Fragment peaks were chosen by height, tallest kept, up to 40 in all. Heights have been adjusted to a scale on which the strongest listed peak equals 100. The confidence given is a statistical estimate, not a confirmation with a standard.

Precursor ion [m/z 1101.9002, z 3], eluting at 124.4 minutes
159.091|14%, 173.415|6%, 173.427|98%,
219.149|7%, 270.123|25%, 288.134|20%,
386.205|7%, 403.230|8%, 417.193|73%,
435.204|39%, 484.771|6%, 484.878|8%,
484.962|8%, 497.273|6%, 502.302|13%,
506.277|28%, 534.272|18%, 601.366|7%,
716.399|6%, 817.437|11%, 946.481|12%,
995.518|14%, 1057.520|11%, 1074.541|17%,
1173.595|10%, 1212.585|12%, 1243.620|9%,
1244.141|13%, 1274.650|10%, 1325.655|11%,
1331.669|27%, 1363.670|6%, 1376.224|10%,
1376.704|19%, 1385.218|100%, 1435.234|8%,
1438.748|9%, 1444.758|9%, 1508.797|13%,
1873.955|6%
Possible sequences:
  WTFVPSVNVGDKVGSGDIIGTVQETDVVQQK as its M+1 isotope, likely, 80%
  WTFVPSVN(deam)VGDKVGSGDIIGTVQETDVVQQK, long shot, 5%
The extra dalton could be deamidation or an isotope peak.
Source protein: V-type ATP synthase alpha chain (atpA, A0ABV1D1J5)
Residues: 118-148
Species: Enterocloster hominis
Observed mass: 3302.679 Da (M+1 peak)
Fragment ions for the first candidate:
- imm W, 159.091
- b(2)-H2O, 270.123
- b(2), 288.134
- y(3)-NH3, 386.205
- y(3), 403.230
- b(3)-H2O, 417.193
- b(3), 435.204
- int(PSVNV), 497.273
- y(4), 502.302
- a(4), 506.277
- b(4), 534.272
- y(5), 601.366
- y(6), 716.399
- b(7), 817.437
- y(8), 946.481
- y(9)-NH3, 1057.520
- y(9), 1074.541
- y(10), 1173.595
- b(24)^2, 1243.620
- y(11), 1274.650
- y(12), 1331.669
- y(27)-H2O^2, 1376.224
- y(27)-NH3^2, 1376.704
- y(27)^2, 1385.218
- y(13), 1444.758
- y(18), 1873.955

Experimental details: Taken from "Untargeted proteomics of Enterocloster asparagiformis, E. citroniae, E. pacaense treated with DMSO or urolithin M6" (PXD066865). Digestion was done with trypsin. Measurements were performed with Orbitrap Fusion as the instrument.